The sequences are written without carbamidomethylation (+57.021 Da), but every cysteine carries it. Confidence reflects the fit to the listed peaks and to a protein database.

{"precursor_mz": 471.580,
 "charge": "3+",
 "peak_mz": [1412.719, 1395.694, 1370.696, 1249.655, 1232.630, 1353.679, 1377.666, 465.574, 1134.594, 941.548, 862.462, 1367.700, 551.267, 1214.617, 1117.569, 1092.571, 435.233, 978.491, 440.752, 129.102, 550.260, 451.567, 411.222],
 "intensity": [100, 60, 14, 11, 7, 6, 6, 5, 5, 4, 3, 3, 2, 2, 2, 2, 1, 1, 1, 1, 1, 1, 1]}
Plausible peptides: {"HRQERRDRPY": 0.90}
Calculated monoisotopic mass: 1411.7181 Da; Explained intensity: 51%; Cleavages seen: 4 of 9; Neutral mass: 1411.718 Da; Residues the ladder does not order: H1-E4, P9-Y10
Identified fragments: 435.233 [y3+]; 465.574 [p-H2O+++]; 550.260 [y4+]; 551.267 [b4+]; 862.462 [y6+]; 978.491 [b7+]; 1117.569 [b8-NH3+]; 1134.594 [b8+]; 1214.617 [b9-NH3+]; 1412.719 [p+]

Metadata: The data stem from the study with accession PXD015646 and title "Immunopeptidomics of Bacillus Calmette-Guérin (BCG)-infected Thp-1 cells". The sample: organism: Homo sapiens infected with Mycobacterium bovis BCG; strain: THP-1; material: macrophage-like cells (PMA-differentiated); treatment: infection with BCG-GFP; extract: HLA class I-bound peptides (W6/32 immunoprecipitation); fraction: pooled even HPLC fractions. The experiment did not involve protease digestion of the sample. Instrument | Orbitrap Fusion Lumos.